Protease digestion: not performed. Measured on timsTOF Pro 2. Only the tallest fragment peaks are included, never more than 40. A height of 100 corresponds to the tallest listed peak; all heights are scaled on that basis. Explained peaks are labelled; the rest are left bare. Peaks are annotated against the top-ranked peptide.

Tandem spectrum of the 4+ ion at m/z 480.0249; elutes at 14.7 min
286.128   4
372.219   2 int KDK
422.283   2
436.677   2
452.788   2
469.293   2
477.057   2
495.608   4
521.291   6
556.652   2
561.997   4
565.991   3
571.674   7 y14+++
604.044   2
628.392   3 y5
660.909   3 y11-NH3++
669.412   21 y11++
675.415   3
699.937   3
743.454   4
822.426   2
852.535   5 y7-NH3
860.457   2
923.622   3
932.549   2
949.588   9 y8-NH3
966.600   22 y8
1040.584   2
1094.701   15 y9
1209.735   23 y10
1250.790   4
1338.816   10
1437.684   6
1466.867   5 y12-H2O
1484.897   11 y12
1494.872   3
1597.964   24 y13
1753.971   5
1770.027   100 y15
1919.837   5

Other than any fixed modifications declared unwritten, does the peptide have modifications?
The answer is no.

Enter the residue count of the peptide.
16 residues long.

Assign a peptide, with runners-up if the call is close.
FGDIFKDKPIKLRPRS, probability 99%

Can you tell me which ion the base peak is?
It is y15 at m/z 1770.027: the last 15 residues (GDIFKDKPIKLRPRS), charge 1+.